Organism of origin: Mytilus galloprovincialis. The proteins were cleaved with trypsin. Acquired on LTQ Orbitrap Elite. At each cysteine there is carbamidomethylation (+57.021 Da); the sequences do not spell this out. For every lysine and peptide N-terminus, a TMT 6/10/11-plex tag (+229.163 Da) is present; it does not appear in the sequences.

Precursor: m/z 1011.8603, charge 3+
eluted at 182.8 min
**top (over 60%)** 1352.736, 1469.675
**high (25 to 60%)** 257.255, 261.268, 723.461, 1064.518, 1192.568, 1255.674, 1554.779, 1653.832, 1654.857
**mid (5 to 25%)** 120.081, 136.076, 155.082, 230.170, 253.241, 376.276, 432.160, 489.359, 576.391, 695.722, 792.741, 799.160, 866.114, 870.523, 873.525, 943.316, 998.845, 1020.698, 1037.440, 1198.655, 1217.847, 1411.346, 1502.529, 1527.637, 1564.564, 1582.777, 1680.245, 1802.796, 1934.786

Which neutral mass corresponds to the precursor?
Subtract 1.00728 from the m/z and multiply the result by 3: 3032.559 Da.

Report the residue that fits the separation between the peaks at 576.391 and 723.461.
The two peaks differ by 147.070; this matches phenylalanine (F), residue mass 147.068.

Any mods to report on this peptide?
No modification to report.

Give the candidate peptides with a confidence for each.
* DRDEATFQYNIVPGPGSSFFSIK (99%)

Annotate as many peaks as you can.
[(120.081, "imm(F)"), (136.076, "imm(Y)"), (155.082, "int. PG"), (230.170, "tag ion"), (376.276, "y1"), (489.359, "y2"), (576.391, "y3"), (723.461, "y4"), (870.523, "y5"), (1064.518, "b7"), (1192.568, "b8"), (1198.655, "y9"), (1255.674, "y10"), (1352.736, "y11"), (1469.675, "b10"), (1554.779, "a11"), (1582.777, "b11")]

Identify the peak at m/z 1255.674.
Assignment for m/z 1255.674: y10, i.e. the last 10 residues (GPGSSFFSIK), charge 1+.

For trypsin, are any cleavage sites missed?
The count is 1, after R2.

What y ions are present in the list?
y1, y2, y3, y4, y5, y9, y10 and y11.